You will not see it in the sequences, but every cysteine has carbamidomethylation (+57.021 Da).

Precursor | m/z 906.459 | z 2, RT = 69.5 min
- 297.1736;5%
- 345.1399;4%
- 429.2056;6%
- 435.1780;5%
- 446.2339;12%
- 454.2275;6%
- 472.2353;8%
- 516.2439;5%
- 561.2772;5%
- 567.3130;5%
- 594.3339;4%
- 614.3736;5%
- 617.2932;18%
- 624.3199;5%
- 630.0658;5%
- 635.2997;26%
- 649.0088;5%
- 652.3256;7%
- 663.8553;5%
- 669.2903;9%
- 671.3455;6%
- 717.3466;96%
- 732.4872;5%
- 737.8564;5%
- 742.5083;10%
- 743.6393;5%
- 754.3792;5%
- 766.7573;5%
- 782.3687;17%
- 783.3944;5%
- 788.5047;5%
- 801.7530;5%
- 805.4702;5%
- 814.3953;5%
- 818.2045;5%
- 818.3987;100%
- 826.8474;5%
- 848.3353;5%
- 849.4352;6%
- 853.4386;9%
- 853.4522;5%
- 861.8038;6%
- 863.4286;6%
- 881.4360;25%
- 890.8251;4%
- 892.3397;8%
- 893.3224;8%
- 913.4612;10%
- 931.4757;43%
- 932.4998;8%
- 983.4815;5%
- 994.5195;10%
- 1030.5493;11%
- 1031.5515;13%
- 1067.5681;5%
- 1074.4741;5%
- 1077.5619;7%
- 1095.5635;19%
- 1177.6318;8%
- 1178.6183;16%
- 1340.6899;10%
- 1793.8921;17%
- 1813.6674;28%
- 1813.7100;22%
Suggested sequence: ALGTEYFVLTPSSPSSR (0.99)
PTMs: none
Formula: C81H126N20O27
Monoisotopic mass: 1810.9101 Da
Intensity explained: 63%
Cleavages seen: 8 of 16
Order not fixed by the main ion series: A1-L2, G3-E5, P11-S13, P14-R17
Matched peaks:
- y4-NH3, 429.2056
- y4, 446.2339
- b5-H2O, 454.2275
- b5, 472.2353
- y5-NH3, 516.2439
- b6-H2O, 617.2932
- b6, 635.2997
- y7, 717.3466
- b7, 782.3687
- y15++, 814.3953
- y8, 818.3987
- a8, 853.4386
- b8-H2O, 863.4286
- b8, 881.4360
- y9-H2O, 913.4612
- y9, 931.4757
- b9, 994.5195
- y10, 1030.5493
- y10 isotope, 1031.5515
- a10, 1067.5681
- b10-H2O, 1077.5619
- b10, 1095.5635
- y11, 1177.6318
- y12, 1340.6899

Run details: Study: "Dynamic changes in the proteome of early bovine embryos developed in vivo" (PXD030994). The specimen is from Bos taurus. The study follows proteome changes across preimplantation development of bovine embryos produced in vivo in superovulated, inseminated donor cows. Pools of embryos at successive stages (8-12 cell, morula, compact morula, blastocyst in these runs) were compared by label-free spectral counting, with pairwise comparisons between consecutive stages. Recorded for this sample: strain: Holstein (donor dams); material: pooled embryos; setting: developed in vivo; time: blastocyst. Enzyme: trypsin. Instrument = timsTOF Pro.